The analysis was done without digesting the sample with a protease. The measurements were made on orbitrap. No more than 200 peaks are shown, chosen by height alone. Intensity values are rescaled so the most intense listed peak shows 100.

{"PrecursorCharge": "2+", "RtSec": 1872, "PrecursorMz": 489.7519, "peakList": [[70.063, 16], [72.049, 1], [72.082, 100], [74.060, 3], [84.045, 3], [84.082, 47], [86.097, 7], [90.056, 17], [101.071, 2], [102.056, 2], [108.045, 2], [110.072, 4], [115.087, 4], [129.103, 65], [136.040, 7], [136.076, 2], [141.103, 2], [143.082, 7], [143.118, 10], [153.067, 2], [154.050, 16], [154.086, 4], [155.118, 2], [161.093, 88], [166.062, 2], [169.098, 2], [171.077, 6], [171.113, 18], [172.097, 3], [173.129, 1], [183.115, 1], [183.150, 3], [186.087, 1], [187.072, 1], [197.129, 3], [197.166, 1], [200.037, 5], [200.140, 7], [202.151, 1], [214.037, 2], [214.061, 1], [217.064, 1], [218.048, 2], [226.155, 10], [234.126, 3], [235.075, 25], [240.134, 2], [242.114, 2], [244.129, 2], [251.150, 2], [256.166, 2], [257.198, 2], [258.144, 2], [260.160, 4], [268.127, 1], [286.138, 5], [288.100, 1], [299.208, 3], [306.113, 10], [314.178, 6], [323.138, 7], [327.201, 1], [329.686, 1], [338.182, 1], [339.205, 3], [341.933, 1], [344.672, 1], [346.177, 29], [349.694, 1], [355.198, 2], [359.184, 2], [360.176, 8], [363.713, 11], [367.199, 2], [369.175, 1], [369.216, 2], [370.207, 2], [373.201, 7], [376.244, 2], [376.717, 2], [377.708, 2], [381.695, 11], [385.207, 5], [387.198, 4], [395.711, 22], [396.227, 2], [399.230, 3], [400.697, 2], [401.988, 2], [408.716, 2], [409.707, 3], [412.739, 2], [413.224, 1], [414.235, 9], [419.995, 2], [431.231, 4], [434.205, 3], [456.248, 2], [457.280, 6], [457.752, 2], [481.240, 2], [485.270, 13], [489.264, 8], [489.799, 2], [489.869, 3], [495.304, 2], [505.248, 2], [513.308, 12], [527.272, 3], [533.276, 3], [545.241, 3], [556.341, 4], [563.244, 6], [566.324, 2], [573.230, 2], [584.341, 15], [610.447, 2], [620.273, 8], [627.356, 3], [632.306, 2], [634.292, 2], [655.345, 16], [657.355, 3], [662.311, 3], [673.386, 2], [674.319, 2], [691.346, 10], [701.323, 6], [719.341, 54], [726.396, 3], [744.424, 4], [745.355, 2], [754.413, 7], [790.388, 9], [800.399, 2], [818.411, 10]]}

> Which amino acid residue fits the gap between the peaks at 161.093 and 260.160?
Observed 99.067, residue mass 99.068, matched to valine (V).

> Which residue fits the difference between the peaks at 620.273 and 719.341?
Gap: 99.068 | Match: valine (V) | Residue mass: 99.068

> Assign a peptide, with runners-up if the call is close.
SM[+15.9949]AKEGVVAA (firm)

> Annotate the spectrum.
[(72.082, "imm(V)"), (84.045, "imm(E-H2O)"), (84.082, "imm(K-NH3)"), (90.056, "y1"), (102.056, "imm(E)"), (143.082, "y2-H2O"), (143.118, "internal VA-CO"), (161.093, "y2"), (171.077, "b2-CH4SO"), (171.113, "internal VA"), (187.072, "internal EG"), (200.140, "internal AK"), (217.064, "b2-H2O"), (235.075, "b2"), (240.134, "internal KE-H2O"), (242.114, "b3-CH4SO"), (256.166, "internal GVV"), (258.144, "internal KE"), (260.160, "y3"), (268.127, "internal EGV-H2O"), (286.138, "internal EGV"), (288.100, "b3-H2O"), (306.113, "b3"), (327.201, "internal GVVA"), (360.176, "b7++"), (363.713, "y8-H2O++"), (370.207, "b4-CH4SO"), (385.207, "internal EGVV"), (400.697, "b8-H2O++"), (409.707, "b8++"), (414.235, "internal KEGV"), (434.205, "b4"), (457.752, "parent-CH4SO++"), (481.240, "parent-NH3++"), (545.241, "b5-H2O"), (563.244, "b5"), (620.273, "b6"), (655.345, "b7-CH4SO"), (673.386, "y7"), (691.346, "a7"), (701.323, "b7-H2O"), (719.341, "b7"), (744.424, "y8"), (754.413, "b8-CH4SO"), (800.399, "b8-H2O"), (818.411, "b8")]

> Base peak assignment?
m/z 72.082 is due to imm(V), that is, the immonium ion of valine.

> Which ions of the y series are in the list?
y1, y2, y3, y7 and y8.